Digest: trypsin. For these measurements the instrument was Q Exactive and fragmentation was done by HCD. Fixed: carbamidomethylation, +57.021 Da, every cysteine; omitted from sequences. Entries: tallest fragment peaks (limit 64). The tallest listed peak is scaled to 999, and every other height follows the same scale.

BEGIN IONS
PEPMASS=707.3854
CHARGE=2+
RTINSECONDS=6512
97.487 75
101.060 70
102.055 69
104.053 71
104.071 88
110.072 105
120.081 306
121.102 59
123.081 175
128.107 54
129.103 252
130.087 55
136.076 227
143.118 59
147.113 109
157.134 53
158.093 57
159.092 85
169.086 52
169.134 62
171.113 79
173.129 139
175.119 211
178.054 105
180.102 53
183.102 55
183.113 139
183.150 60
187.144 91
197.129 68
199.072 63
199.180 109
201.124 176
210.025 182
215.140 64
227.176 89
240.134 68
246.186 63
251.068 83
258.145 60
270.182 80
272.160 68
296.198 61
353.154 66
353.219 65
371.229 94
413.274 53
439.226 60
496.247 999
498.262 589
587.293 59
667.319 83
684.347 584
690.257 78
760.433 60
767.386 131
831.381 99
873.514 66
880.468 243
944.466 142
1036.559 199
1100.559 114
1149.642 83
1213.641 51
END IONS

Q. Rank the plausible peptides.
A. VTIGVLM[Oxidation]PPWER
Estimated confidence: 99%
Other possibilities: none in contention

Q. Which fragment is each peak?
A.
m/z 175.119: y1
m/z 587.293: y4
m/z 684.347: y5
m/z 831.381: y6
m/z 944.466: y7
m/z 1100.559: y9
m/z 1213.641: y10
m/z 201.124: b2
m/z 371.229: b4
m/z 158.093: y1-NH3
m/z 667.319: y5-NH3
m/z 767.386: y6-CH4SO
m/z 880.468: y7-CH4SO
m/z 1036.559: y9-CH4SO
m/z 1149.642: y10-CH4SO
m/z 183.113: b2-H2O
m/z 296.198: b3-H2O
m/z 353.219: b4-H2O
m/z 173.129: a2
m/z 270.182: internal IGV
m/z 272.160: internal TIG
m/z 102.055: imm. E
m/z 104.053: imm. M
m/z 159.092: imm. W

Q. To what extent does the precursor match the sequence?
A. Calculated m/z: 707.3816; error: +5.4 ppm.

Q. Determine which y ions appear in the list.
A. y1, y4, y5, y6, y7, y9 and y10.